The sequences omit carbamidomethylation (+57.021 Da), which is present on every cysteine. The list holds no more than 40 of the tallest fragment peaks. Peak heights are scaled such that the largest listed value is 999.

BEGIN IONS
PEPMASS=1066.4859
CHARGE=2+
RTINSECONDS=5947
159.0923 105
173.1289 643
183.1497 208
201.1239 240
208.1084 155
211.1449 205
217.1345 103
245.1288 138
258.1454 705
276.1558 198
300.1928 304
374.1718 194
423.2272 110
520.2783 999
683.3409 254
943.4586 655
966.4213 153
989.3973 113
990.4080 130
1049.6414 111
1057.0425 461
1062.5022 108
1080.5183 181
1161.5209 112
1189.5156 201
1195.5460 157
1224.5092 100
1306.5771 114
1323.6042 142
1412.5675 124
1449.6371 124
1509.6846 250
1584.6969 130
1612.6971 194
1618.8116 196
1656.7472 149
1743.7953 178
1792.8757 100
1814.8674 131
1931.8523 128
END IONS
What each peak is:
m/z 276.1558: y2 +EK
m/z 423.2272: y3 +F
m/z 520.2783: y4 +P
m/z 683.3409: y5 +Y
m/z 943.4586: y7 +PY
m/z 1080.5183: y8 +H
m/z 1195.5460: y9 +D
m/z 1323.6042: y10 +Q
m/z 1509.6846: y11 +W
m/z 1656.7472: y12 +F
m/z 1743.7953: y13 +S
m/z 1931.8523: y15 +GM
m/z 966.4213: y15^2
m/z 201.1239: b2 +TV
m/z 258.1454: b3 +G
m/z 1189.5156: b10
m/z 1449.6371: b12 +PY
m/z 1612.6971: b13 +Y
m/z 1062.5022: y8-H2O
m/z 1306.5771: y10-NH3
m/z 173.1289: a2
m/z 1161.5209: a10
m/z 1584.6969: a13
m/z 217.1345: PF-CO internal
m/z 245.1288: PF internal
m/z 374.1718: PFE internal
m/z 159.0923: immonium W
Plausible peptides:
1. TVGMSFWQDHPYYPFEK | 0.99
Modified residues: none
Calculated monoisotopic mass: 2130.9509 Da
Precursor error: +3.0 ppm
Share of listed intensity explained: 74%
Backbone bonds with an ion: 13 of 16
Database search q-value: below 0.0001
Order taken from the database: T1-V2, P11-Y12, E16-K17

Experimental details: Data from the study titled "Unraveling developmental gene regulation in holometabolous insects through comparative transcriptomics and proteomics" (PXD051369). The sample is from Bombyx mori. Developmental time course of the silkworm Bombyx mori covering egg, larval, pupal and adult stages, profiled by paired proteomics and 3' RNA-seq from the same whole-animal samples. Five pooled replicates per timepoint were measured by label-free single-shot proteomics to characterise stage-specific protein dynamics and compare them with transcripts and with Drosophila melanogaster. Protease: trypsin. Run on Orbitrap Exploris 480, fragmented with HCD.